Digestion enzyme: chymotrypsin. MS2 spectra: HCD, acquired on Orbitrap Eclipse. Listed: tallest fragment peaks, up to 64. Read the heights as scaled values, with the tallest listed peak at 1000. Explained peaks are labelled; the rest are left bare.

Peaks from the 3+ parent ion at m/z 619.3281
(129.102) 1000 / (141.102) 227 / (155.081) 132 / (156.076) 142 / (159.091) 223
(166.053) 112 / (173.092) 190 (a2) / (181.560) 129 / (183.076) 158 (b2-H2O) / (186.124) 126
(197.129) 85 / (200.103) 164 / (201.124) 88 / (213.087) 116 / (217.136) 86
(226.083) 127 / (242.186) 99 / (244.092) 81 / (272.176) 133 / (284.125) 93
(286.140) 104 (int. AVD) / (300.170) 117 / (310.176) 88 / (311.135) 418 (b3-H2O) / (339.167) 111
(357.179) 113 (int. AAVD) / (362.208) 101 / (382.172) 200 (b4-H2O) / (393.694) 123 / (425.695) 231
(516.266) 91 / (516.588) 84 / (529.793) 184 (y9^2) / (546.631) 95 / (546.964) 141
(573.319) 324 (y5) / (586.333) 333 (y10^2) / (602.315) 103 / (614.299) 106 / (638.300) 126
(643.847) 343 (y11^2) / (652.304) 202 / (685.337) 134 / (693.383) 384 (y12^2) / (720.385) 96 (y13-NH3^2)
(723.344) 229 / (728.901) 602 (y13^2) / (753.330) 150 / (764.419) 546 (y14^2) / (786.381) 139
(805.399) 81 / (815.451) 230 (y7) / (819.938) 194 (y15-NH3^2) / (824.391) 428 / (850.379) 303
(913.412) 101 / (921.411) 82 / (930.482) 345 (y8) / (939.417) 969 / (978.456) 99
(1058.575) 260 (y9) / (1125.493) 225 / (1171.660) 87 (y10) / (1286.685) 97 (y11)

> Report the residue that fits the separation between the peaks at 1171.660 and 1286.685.
They sit 115.025 apart, and that matches aspartate (D) (residue mass 115.027).

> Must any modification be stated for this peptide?
Modifications to report: none.

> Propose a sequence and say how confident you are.
EAQAAVDIKDNKGMRPL - 99%

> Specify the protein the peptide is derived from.
Caskin-1 (CASKIN1, Q8WXD9), residues 70 to 86.

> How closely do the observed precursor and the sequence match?
Expected m/z 619.3280; deviation +0.2 ppm.